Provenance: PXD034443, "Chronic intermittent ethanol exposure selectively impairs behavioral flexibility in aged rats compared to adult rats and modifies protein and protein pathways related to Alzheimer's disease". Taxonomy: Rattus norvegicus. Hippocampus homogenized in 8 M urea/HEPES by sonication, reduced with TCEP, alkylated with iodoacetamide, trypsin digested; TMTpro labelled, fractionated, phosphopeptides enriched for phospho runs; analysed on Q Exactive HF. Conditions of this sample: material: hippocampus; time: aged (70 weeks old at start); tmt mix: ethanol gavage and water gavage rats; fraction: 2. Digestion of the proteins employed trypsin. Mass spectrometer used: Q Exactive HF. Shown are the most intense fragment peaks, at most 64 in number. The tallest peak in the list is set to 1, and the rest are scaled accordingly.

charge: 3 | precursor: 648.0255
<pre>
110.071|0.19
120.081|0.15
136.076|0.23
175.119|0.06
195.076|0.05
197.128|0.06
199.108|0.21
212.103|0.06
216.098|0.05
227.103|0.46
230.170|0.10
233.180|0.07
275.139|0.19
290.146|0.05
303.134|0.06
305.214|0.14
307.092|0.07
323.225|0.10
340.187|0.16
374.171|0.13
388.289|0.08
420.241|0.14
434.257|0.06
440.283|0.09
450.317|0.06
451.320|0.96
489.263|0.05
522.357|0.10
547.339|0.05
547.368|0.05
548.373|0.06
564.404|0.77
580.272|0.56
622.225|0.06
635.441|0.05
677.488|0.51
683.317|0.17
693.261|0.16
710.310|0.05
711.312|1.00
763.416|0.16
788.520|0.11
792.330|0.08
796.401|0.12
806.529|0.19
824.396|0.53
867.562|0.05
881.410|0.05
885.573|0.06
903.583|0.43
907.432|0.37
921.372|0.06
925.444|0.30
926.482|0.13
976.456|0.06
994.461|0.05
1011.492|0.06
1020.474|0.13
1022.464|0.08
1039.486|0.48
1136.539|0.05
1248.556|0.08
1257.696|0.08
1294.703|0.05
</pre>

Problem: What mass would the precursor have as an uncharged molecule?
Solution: Computed: 1941.055 Da. Method: (m/z − 1.00728) × 3.

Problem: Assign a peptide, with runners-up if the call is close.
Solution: [TMTpro]-DC[Carbamidomethyl]MLTNPELLK[TMTpro]
Confidence: 99%
Next best: none in contention

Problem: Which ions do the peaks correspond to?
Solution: y1 at 451.320, y2 at 564.404, y3 at 677.488, y4 at 806.529, y5 at 903.583, b1 at 420.241, b2 at 580.272, b3 at 711.312, b4 at 824.396, b5 at 925.444, b6 at 1039.486, b7 at 1136.539, y4-18 at 788.520, y5-18 at 885.573, b5-18 at 907.432, b6-17 at 1022.464, b8-17 at 1248.556, a3 at 683.317, a4 at 796.401, a6 at 1011.492, internal PE-28 at 199.108, internal NP at 212.103, internal TN at 216.098, internal PE at 227.103, internal PEL at 340.187, tag ion at 305.214

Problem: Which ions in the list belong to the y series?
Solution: y1, y2, y3, y4 and y5.

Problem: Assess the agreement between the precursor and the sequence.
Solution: We calculate m/z 648.0260, so the error is -0.7 ppm.

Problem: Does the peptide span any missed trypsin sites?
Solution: The peptide contains none.